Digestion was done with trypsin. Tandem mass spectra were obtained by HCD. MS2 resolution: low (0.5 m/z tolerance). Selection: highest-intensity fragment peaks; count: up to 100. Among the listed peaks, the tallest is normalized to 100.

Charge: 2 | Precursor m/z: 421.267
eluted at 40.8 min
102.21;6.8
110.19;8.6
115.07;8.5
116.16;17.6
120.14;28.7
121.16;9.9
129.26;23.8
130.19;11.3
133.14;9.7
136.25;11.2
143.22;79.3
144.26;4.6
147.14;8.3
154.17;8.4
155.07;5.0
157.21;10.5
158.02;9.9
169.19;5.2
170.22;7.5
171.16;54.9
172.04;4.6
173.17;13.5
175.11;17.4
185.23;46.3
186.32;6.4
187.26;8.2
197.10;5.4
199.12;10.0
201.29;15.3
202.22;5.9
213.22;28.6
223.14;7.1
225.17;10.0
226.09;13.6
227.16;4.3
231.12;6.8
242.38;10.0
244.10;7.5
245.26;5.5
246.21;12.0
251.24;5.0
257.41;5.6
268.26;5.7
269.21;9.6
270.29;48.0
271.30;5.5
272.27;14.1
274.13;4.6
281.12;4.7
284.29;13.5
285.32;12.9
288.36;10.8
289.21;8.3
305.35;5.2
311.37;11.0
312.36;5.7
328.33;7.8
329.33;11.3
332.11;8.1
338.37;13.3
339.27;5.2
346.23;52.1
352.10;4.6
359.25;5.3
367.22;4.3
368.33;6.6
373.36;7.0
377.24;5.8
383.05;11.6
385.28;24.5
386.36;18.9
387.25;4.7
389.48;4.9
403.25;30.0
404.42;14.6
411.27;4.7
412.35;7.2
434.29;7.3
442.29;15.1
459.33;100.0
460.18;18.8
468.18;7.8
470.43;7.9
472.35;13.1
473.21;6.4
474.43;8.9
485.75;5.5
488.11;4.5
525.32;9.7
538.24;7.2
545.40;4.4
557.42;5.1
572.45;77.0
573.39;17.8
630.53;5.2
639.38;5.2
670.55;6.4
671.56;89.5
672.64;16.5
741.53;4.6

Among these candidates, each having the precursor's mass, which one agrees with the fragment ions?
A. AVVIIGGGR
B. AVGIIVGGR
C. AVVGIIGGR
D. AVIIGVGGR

Select A (AVVIIGGGR).

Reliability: high
Fragment annotation:
mz,ion
143.22,a2
157.21,y1-H2O
171.16,b2
175.11,y1
270.29,b3
289.21,y3
346.23,y4
442.29,y5-NH3
459.33,y5
460.18,y5 isotope
572.45,y6
573.39,y6 isotope
671.56,y7
672.64,y7 isotope